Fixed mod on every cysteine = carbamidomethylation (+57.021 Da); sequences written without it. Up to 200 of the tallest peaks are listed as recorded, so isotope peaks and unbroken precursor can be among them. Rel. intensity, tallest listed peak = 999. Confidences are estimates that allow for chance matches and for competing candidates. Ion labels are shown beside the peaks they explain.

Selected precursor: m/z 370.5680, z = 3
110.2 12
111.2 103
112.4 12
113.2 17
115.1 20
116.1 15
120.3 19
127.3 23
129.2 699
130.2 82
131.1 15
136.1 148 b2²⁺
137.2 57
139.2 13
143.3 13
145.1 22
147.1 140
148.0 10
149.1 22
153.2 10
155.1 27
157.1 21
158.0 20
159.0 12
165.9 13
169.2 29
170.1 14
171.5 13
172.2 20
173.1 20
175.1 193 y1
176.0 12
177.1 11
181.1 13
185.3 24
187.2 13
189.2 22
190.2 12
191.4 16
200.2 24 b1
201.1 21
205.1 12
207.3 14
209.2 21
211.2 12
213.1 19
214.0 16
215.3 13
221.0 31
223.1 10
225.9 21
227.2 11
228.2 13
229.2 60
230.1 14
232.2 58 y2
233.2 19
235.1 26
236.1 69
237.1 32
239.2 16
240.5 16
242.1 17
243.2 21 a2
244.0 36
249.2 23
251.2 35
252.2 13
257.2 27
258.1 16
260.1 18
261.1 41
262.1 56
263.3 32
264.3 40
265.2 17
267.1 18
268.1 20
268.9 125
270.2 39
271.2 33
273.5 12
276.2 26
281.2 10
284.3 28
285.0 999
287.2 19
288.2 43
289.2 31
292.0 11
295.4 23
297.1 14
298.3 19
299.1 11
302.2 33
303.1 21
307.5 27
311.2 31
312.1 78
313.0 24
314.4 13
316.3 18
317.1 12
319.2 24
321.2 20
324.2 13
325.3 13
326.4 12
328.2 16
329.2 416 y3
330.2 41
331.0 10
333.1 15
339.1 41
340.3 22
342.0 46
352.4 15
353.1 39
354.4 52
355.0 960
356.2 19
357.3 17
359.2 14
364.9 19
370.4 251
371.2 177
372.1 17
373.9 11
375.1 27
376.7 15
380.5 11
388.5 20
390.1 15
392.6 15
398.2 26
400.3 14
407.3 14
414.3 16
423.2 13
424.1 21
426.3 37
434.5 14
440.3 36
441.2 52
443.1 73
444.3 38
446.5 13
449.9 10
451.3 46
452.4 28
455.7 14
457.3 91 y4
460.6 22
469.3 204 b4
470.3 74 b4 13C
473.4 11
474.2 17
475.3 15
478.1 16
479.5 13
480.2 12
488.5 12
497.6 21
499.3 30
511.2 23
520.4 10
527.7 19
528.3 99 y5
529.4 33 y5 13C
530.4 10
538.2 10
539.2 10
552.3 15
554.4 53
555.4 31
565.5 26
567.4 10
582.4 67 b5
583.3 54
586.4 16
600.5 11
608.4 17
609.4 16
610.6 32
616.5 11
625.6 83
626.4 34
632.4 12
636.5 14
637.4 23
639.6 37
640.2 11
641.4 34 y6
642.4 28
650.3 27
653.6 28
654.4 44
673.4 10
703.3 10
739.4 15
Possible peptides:
1. [Carbamyl]-RAVVLAKPGR | high
PTMs: carbamylation on the N-terminus
Molecular formula: C48H88N18O12
Monoisotopic mass: 1108.6829 Da
Mass error: -0.7 ppm
Matched intensity: 16%
Observed mass: 1108.682 Da

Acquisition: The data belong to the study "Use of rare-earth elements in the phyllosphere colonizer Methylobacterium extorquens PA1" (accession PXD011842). Biological source: Methylorubrum extorquens PA1. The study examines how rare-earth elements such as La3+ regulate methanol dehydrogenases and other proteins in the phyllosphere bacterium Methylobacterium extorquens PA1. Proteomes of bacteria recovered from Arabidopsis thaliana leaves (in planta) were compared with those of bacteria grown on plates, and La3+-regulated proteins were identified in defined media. Protein digestion was performed with trypsin. The measurements used Orbitrap Fusion as the mass spectrometer and HCD for fragmentation. Fragment tolerance: 0.5 m/z.